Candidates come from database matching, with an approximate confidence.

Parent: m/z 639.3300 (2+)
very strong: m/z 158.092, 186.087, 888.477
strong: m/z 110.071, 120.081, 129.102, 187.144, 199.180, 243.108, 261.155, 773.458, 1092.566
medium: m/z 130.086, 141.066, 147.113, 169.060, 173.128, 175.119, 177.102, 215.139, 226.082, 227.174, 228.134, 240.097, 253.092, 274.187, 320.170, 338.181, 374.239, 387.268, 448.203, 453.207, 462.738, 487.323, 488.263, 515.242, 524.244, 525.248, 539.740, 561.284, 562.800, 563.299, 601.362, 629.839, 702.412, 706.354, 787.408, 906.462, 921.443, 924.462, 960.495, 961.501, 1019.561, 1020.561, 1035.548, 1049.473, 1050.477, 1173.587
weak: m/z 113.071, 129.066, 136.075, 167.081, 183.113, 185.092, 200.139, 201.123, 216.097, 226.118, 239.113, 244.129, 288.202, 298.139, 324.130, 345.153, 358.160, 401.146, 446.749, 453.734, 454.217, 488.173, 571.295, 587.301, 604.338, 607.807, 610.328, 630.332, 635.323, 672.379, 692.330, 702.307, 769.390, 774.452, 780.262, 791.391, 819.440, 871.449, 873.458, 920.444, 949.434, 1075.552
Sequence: NAGFDATNILNK
Conf.: highly likely
Modifications: none
Formula: C55H88N16O19
Intensity explained: 39%
Protein: T-complex protein 1 subunit eta (CCT7, Q99832)
Neutral mass: 1276.645 Da
Stretches of unproven order: N1-A2, D5-A6
What each peak is:
| m/z | ion |
|---|---|
| 147.113 | y1 |
| 261.155 | y2 |
| 374.239 | y3 |
| 487.323 | y4 |
| 601.362 | y5 |
| 702.412 | y6 |
| 888.477 | y8 |
| 1035.548 | y9 |
| 1092.566 | y10 |
| 186.087 | b2 |
| 243.108 | b3 |
| 129.102 | y1-H2O |
| 130.086 | y1-NH3 |
| 244.129 | y2-NH3 |
| 871.449 | y8-NH3 |
| 169.060 | b2-NH3 |
| 226.082 | b3-NH3 |
| 488.173 | b5-NH3 |
| 158.092 | a2 |
| 120.081 | F immonium |

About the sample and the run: The sample originates from Homo sapiens. Fragmentation: HCD.